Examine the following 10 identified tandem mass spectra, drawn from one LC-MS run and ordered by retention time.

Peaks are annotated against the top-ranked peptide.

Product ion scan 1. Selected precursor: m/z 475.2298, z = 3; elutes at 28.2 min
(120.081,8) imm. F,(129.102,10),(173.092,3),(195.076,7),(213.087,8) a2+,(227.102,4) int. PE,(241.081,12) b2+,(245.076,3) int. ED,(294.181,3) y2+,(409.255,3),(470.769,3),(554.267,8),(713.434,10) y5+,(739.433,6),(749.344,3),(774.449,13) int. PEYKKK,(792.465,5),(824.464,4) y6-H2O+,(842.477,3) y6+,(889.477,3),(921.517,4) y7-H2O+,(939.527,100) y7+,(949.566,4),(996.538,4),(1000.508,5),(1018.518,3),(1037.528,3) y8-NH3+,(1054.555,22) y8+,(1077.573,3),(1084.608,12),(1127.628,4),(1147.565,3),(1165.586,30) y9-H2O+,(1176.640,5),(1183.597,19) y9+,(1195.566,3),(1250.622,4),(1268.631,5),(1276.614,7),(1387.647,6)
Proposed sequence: (pyro)-QEEDPEYKKKF, 0.99

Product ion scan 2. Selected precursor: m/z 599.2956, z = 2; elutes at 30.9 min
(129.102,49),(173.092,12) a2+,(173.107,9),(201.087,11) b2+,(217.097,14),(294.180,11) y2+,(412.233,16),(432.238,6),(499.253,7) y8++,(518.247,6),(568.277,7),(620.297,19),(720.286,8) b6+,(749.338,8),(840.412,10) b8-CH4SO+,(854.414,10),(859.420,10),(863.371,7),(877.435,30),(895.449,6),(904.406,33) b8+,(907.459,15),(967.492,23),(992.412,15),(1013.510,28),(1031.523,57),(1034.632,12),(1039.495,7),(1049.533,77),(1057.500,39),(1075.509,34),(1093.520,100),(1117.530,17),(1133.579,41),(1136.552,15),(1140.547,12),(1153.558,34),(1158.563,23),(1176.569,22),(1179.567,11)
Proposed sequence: AEM(ox)EKDLAKF, 0.90

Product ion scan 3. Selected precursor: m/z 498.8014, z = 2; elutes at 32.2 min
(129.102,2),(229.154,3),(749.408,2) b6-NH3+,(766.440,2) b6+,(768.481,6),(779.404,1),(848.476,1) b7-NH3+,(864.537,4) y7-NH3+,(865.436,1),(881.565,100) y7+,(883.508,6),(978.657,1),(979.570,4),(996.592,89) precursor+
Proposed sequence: DPLRRQVL, 0.90

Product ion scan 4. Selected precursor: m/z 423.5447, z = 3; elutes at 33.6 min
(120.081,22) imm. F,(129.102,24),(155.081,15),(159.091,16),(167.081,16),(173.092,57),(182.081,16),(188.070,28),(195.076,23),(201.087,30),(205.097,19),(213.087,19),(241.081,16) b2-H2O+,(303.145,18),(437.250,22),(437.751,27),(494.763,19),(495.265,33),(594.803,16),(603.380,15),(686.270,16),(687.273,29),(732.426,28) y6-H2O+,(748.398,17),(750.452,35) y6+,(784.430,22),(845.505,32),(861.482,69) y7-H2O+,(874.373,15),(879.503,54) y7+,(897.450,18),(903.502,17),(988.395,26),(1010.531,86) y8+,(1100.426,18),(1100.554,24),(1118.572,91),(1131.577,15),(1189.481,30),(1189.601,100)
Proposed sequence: EEMENTKKFL, 0.90

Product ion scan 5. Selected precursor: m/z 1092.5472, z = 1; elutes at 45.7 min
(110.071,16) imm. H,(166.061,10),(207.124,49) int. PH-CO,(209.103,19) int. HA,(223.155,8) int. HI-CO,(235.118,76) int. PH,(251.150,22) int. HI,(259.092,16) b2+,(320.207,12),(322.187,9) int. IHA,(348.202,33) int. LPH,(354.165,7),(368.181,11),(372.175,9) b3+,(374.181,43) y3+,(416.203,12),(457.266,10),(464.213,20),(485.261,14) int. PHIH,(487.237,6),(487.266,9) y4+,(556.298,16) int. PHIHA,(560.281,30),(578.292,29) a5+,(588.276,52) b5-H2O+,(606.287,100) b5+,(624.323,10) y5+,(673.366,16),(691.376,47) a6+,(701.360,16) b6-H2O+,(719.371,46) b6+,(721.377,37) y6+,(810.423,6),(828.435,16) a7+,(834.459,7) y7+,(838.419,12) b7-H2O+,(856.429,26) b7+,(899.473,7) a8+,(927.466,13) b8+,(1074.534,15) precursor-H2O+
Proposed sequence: EELPHIHAF, 0.99

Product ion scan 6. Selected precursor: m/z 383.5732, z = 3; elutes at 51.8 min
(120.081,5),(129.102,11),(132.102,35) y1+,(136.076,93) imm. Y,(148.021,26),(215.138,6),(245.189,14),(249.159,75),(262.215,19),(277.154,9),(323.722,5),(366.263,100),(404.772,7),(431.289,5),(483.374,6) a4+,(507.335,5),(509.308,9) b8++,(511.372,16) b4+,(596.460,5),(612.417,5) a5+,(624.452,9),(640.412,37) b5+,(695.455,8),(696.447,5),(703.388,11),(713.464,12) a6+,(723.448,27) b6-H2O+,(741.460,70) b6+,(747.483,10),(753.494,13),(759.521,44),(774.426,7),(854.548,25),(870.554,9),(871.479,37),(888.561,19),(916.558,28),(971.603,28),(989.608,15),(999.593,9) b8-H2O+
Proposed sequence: KRLLETYLI, 0.90

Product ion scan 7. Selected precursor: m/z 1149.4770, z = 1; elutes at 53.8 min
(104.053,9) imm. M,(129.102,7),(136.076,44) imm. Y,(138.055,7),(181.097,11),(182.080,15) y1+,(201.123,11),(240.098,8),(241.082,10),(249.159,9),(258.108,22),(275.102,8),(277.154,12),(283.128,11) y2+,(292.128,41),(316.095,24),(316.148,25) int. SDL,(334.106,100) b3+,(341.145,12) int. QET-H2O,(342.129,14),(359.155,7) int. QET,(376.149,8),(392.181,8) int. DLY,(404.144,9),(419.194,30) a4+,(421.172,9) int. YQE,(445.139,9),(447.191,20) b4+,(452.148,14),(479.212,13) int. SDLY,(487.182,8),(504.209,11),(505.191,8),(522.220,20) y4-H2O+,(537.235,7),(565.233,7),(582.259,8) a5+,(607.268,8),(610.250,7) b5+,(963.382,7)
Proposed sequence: MSDLYQETY, 0.99

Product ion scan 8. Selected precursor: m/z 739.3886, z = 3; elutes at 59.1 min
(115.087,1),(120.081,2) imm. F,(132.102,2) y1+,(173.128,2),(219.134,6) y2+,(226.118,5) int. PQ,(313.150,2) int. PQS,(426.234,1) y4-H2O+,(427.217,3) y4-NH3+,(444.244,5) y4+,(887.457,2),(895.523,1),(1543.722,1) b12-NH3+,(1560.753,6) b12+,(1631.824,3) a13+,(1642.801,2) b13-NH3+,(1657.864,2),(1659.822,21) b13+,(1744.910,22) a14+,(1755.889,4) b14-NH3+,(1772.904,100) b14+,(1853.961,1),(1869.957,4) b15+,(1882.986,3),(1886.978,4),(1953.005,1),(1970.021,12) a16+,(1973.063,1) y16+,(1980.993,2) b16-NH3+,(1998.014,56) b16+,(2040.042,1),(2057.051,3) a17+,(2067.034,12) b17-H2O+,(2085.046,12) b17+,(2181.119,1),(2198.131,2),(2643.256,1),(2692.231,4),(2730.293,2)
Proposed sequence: DQEHTYRVVRFEVIPQSI, 0.90

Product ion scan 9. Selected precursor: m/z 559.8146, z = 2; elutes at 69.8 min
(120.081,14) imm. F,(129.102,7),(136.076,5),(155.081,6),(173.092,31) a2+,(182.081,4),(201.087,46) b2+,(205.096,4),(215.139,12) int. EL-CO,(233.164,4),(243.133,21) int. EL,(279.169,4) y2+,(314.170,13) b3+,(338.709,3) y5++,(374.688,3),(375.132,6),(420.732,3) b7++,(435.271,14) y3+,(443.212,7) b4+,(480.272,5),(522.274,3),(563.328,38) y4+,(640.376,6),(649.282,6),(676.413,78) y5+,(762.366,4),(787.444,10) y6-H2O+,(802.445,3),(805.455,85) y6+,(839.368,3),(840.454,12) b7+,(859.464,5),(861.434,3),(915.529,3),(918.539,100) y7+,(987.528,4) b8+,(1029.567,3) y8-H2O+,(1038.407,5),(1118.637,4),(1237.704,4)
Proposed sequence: AELELQRFL, 0.99

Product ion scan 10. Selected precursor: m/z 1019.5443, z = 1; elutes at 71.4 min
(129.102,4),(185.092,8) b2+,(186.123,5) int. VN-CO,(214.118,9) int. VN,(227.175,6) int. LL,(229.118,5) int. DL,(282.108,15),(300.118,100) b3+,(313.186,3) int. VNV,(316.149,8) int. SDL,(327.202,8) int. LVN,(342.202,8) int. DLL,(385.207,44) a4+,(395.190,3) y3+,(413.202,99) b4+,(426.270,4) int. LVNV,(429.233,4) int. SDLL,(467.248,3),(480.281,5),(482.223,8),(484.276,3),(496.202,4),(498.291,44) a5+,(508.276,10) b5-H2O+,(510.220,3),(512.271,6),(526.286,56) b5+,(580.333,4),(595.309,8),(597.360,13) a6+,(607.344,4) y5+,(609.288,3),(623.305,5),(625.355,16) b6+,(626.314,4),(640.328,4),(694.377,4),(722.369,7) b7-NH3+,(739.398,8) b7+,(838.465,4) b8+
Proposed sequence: PSDLLVNVY, 0.99

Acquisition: Species: Homo sapiens. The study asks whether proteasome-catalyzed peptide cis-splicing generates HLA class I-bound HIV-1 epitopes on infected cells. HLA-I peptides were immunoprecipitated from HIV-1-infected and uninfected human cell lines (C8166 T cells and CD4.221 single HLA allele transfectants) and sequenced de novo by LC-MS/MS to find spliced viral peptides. Cells lysed, HLA-I complexes immunoprecipitated with W6/32, peptides acid-eluted, RP-HPLC fractionated (odd/even pools without beta2-microglobulin), label-free LC-MS/MS on Orbitrap Fusion Lumos with de novo sequencing. Conditions of this sample: strain: C8166; material: T cell line cells; treatment: uninfected; extract: HLA class I-bound peptides (W6/32 immunoprecipitation). Protease digestion: not performed. The mass spectrometer was Orbitrap Fusion Lumos.